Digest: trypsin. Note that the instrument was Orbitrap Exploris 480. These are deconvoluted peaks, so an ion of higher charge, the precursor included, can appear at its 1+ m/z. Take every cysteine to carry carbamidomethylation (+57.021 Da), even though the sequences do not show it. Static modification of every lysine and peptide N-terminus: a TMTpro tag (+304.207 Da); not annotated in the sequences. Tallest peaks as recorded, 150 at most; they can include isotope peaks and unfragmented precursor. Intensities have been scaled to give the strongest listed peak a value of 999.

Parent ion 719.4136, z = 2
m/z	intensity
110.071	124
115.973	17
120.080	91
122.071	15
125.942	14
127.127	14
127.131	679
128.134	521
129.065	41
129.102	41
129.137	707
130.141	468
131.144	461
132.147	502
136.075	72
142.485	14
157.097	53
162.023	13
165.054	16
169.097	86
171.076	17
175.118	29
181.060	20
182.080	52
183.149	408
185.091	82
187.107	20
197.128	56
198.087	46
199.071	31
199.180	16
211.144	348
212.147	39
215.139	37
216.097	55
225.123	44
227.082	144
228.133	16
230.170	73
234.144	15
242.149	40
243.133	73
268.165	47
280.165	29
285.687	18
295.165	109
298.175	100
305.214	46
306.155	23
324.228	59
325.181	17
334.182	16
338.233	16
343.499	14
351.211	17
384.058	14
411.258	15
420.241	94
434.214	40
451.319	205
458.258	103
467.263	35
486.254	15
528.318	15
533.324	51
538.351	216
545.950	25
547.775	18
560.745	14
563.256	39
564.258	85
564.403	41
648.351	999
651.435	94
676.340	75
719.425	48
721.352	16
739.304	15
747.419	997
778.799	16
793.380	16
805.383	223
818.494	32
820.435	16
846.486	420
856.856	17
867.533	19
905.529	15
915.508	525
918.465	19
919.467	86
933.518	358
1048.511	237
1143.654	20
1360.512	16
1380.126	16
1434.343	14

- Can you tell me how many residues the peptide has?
  10 residues long.

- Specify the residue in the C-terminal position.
  It is tyrosine (Y).

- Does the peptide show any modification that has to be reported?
  Modifications to report: none.

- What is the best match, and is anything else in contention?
  DLDVVSPLLY - very high, 99%

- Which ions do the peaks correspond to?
  127.127 = reporter ion; 127.131 = reporter ion; 128.134 = reporter ion; 129.137 = reporter ion; 130.141 = reporter ion; 131.144 = reporter ion; 132.147 = reporter ion; 136.075 = imm Y; 157.097 = int. SP-CO; 169.097 = int. VS-H2O; 182.080 = y1; 183.149 = int. PL-CO; 185.091 = int. SP; 187.107 = int. VS; 211.144 = int. PL; 212.147 = int. PL iso1; 280.165 = int. SPL-H2O; 295.165 = y2; 298.175 = int. SPL; 305.214 = intact tag; 324.228 = int. PLL; 411.258 = int. SPLL; 420.241 = b1; 533.324 = b2; 648.351 = b3; 719.425 = a4; 747.419 = b4; 818.494 = a5; 846.486 = b5; 905.529 = a6; 915.508 = b6-H2O; 933.518 = b6; 1143.654 = b8

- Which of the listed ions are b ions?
  b1, b2, b3, b4, b5, b6 and b8.

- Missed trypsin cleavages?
  Zero.

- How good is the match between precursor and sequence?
  Calculation gives m/z 719.4116, hence an error of +2.7 ppm.